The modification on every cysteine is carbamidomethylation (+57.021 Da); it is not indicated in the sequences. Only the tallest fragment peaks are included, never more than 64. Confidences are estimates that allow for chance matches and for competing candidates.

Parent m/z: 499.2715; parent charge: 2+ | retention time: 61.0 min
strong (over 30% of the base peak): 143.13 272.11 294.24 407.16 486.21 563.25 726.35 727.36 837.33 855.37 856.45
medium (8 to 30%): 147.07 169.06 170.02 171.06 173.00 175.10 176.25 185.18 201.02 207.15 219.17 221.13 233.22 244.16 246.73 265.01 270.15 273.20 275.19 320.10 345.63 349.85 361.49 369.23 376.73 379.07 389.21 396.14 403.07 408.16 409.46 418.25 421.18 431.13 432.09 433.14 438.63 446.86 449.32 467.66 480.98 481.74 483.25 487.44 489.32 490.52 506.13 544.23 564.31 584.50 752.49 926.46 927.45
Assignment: AAEYGVLFK (99%)
Modified residues: none; Elemental formula: C48H72N10O13; Theoretical neutral mass: 996.5280 Da; Precursor mass error: +0.4 ppm; Share of listed intensity explained: 52%; Backbone bonds with an ion: 8 of 8; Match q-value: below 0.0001; Neutral mass: 996.528 Da; Order not fixed by the main ion series: none
Matched peaks:
y6: 726.35
y5: 563.25
b2: 143.13
y7: 855.37
y3: 407.16
y2: 294.24
y7 iso1: 856.45
y6 iso1: 727.36
b3: 272.11
y1: 147.07
y8: 926.46
a3: 244.16
precursor-H2O++: 490.52
y5 iso1: 564.31
y3-H2O: 389.21
y4-NH3: 489.32
y4: 506.13
y8 iso1: 927.45
y3 iso1: 408.16

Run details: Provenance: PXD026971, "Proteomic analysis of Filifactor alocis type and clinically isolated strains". The origin of the sample is Filifactor alocis. The study compares the whole proteomes of a Filifactor alocis reference strain and nine clinical oral isolates by label-free quantification, in triplicate cultures per strain. Strains carrying the RTX toxin gene ftxA are compared with strains lacking it. Proteins were digested with trypsin. Spectra from Orbitrap Fusion, fragmentation method HCD. The fragment scans are low resolution (about ±0.5 m/z).